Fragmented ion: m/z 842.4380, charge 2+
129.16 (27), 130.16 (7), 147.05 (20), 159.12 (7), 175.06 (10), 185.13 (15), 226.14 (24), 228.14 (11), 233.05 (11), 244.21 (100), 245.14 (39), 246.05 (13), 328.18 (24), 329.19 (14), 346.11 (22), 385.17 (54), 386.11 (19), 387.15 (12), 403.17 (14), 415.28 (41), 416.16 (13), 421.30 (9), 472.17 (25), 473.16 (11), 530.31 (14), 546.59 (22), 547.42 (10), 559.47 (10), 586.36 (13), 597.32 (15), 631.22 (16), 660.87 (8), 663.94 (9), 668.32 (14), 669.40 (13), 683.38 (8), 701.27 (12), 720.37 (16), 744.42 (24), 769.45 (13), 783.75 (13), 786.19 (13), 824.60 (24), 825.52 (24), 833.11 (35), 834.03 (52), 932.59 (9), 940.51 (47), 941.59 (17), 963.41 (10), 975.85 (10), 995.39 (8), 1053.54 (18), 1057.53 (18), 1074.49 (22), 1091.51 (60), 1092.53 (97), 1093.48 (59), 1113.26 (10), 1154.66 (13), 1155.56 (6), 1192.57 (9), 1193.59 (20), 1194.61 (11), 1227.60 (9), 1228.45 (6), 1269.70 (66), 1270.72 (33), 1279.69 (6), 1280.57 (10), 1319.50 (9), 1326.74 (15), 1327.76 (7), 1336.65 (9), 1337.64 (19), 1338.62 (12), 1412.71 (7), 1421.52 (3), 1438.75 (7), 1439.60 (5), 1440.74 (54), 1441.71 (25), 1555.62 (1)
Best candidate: LVNIRNDDITDGNPK, 99%
Modified residues: none | Error: +1.6 ppm | Bond coverage: 8 of 14 | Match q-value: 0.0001 | Observed mass: 1682.861 Da | Residues the ladder does not order: V2-D8
Labelled peaks: y1+ 147.05, y2+ 244.21, y4+ 415.28, y5+ 530.31, y6+ 631.22, y7+ 744.42, y14++ 786.19, b8+ 940.51, b9+ 1053.54, b10+ 1154.66, b11+ 1269.70, b12+ 1326.74, b12++ 663.94, b13+ 1440.74, b14++ 769.45, y1-H2O+ 129.16, y2-H2O+ 226.14, y11-NH3+ 1227.60, a2+ 185.13, a13+ 1412.71, p-H2O++ 833.11, y4+ iso1 416.16, b8+ iso1 941.59, b10+ iso1 1155.56, y11-NH3+ iso1 1228.45, b11+ iso1 1270.72, b12+ iso1 1327.76, b13+ iso1 1441.71

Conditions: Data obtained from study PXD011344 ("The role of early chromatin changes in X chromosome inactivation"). Organism: Mus musculus. Recorded for this sample: strain: TX1072 female embryonic stem cell line or derived clone; material: embryonic stem cell nuclear extract; extract: anti-FLAG immunoprecipitation, on-bead digest. Protein digestion was performed with trypsin. Instrument: Orbitrap Fusion; fragmentation: HCD. The fragment scans are low resolution (about ±0.5 m/z).